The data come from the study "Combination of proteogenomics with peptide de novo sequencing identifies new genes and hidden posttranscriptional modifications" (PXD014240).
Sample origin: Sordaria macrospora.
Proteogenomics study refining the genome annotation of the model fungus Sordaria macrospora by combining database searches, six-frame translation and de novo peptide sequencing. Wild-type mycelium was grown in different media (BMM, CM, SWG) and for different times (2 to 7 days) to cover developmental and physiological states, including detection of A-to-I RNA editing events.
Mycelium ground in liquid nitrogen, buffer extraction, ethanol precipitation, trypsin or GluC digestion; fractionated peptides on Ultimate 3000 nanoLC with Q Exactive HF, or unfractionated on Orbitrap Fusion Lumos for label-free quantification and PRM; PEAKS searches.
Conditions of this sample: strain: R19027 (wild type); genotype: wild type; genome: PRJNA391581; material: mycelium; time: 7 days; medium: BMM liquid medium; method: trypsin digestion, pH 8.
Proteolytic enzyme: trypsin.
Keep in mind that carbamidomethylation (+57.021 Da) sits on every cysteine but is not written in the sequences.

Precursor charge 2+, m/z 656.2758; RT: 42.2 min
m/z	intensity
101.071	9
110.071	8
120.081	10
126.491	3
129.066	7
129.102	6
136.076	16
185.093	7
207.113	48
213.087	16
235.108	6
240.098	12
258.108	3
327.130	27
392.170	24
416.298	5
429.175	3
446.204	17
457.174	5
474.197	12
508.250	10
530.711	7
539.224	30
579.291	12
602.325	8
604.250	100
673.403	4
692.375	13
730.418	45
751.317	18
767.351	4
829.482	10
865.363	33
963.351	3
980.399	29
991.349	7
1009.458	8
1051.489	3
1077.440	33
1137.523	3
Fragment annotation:
392.170  y3
604.250  y5
751.317  y6
865.363  y7
980.399  y8
1077.440  y9
539.224  y9 2+
235.108  b2
963.351  y8-NH3
530.711  y9-NH3 2+
429.175  b4-H2O
207.113  a2
185.093  int(PD-CO)
213.087  int(PD)
327.130  int(PDN)
474.197  int(FPDN)
120.081  imm(F)
Peptide call: SFPDNFPDCGR
Estimated confidence: 99%
Chemical formula: C56H78N16O19S | Calculated monoisotopic mass: 1310.5350 Da | Error: +1.6 ppm | Explained intensity: 65% | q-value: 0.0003 | Species: Sordaria macrospora | Precursor neutral mass: 1310.537 Da | Order taken from the database: S1-F2, P7-D8, C9-R11